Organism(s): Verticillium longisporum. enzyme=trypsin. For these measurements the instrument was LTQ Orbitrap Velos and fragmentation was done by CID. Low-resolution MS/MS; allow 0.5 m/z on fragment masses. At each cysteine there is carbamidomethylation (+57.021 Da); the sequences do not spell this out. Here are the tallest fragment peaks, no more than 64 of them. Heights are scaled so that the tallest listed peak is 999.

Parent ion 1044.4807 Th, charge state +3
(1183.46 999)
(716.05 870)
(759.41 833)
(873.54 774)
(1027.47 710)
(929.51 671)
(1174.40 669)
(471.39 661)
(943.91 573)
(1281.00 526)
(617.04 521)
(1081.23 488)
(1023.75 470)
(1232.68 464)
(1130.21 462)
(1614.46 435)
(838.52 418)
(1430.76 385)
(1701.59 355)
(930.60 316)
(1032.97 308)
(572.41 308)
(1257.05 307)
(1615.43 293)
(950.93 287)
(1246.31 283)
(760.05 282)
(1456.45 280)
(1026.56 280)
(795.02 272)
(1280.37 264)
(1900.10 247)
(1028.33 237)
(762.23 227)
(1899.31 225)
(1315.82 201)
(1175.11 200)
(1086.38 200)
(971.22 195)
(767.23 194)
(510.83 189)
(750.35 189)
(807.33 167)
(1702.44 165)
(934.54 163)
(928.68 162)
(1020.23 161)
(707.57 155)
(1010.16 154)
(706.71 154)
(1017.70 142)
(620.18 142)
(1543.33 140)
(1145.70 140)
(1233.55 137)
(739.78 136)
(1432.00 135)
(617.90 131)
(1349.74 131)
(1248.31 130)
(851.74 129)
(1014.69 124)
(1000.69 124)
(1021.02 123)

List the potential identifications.
#1 AYEAANFGFDCPLSASPTPDFPGFTPQAR: secure, 99%

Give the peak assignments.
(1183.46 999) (y22++)
(716.05 870) (y13++)
(759.41 833) (y14++)
(873.54 774) (y8)
(1027.47 710) (none)
(929.51 671) (none)
(1174.40 669) (none)
(471.39 661) (y4)
(943.91 573) (y18++)
(1281.00 526) (b24++)
(617.04 521) (y11++)
(1081.23 488) (y20++)
(1023.75 470) (y19++)
(1232.68 464) (y11)
(1130.21 462) (b21++)
(1614.46 435) (none)
(838.52 418) (y16++)
(1430.76 385) (y13)
(1701.59 355) (none)
(930.60 316) (none)
(1032.97 308) (none)
(572.41 308) (y5)
(1257.05 307) (y23++)
(1615.43 293) (none)
(950.93 287) (none)
(1246.31 283) (none)
(760.05 282) (none)
(1456.45 280) (none)
(1026.56 280) (none)
(795.02 272) (y15++)
(1280.37 264) (none)
(1900.10 247) (none)
(1028.33 237) (none)
(762.23 227) (none)
(1899.31 225) (none)
(1315.82 201) (none)
(1175.11 200) (none)
(1086.38 200) (b10)
(971.22 195) (none)
(767.23 194) (none)
(510.83 189) (y9++)
(750.35 189) (b7-NH3)
(807.33 167) (none)
(1702.44 165) (none)
(934.54 163) (y18-H2O++)
(928.68 162) (none)
(1020.23 161) (none)
(707.57 155) (none)
(1010.16 154) (none)
(706.71 154) (none)
(1017.70 142) (none)
(620.18 142) (b6)
(1543.33 140) (none)
(1145.70 140) (y21-H2O++)
(1233.55 137) (y11 13C)
(739.78 136) (none)
(1432.00 135) (none)
(617.90 131) (none)
(1349.74 131) (none)
(1248.31 130) (none)
(851.74 129) (b16++)
(1014.69 124) (y19-H2O++)
(1000.69 124) (none)
(1021.02 123) (none)

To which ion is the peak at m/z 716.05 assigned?
The peak at m/z 716.05 comes from y13++, that is, the last 13 residues (PTPDFPGFTPQAR), charge 2+.

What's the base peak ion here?
The identity of the m/z 1183.46 peak is y22++: the last 22 residues (GFDCPLSASPTPDFPGFTPQAR), charge 2+.

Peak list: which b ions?
b6, b10, b16, b21 and b24.

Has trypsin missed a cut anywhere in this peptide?
None present.